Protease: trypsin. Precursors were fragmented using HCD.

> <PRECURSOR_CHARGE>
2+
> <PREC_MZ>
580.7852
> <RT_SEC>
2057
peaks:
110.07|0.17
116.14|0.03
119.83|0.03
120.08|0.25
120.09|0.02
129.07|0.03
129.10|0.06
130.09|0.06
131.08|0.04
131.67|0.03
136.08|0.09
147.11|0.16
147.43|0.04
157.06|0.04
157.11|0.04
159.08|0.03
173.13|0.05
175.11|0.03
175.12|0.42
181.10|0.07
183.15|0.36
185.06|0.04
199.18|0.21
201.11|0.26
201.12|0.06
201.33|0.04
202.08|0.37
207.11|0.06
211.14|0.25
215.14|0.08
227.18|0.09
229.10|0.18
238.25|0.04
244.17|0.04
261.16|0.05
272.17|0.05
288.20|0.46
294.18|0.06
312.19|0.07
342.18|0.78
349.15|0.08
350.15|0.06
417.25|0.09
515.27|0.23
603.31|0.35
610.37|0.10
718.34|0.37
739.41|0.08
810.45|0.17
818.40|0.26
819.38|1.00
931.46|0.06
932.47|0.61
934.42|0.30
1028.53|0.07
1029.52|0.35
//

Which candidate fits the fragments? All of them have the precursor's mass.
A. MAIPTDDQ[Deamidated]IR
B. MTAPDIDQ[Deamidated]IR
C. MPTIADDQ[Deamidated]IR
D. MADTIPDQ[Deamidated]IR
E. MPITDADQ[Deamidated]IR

MPITDADQ[Deamidated]IR (E).

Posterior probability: 0.99
Peak labels: 157.11 (y1-H2O); 175.12 (y1); 183.15 (int PI-CO); 201.11 (a2); 211.14 (int PI); 215.14 (int IT); 229.10 (b2); 288.20 (y2); 294.18 (int PIT-H2O); 312.19 (int PIT); 342.18 (b3); 417.25 (y3); 515.27 (y9 2+); 603.31 (y5); 718.34 (y6); 819.38 (y7); 932.47 (y8); 1029.52 (y9)